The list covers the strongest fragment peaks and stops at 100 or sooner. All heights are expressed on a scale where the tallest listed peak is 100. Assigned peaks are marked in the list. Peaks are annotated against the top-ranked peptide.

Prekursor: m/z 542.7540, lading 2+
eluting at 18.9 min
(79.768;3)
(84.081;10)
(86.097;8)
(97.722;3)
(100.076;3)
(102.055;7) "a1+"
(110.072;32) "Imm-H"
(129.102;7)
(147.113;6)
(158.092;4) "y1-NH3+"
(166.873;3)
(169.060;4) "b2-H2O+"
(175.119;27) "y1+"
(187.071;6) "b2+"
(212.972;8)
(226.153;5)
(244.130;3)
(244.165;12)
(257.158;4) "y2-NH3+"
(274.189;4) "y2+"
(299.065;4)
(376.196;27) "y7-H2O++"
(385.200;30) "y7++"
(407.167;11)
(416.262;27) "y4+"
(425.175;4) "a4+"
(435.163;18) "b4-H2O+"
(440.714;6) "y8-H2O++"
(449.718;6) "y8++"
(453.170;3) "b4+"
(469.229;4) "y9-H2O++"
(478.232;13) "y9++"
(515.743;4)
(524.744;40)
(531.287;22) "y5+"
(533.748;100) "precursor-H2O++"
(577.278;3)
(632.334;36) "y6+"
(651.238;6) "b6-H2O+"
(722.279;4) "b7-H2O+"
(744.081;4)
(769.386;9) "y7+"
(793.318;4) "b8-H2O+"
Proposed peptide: EGEHTDAAVR (confident)
Modifications: none | Explained intensity: 75% | Backbone bonds with an ion: 8 of 9 | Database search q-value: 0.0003 | Source protein: PDZ domain-containing protein GIPC2 (GIPC2, Q1JQD4) | Stretches of unproven order: none

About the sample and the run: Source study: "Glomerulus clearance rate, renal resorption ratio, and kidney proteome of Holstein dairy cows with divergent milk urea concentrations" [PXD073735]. The material is from Bos taurus. The sample: strain: German Holstein; material: kidney cortex and medulla; medium: total mixed ration, 15% crude protein. The proteins were cleaved with trypsin. Spectrometer: Q Exactive HF.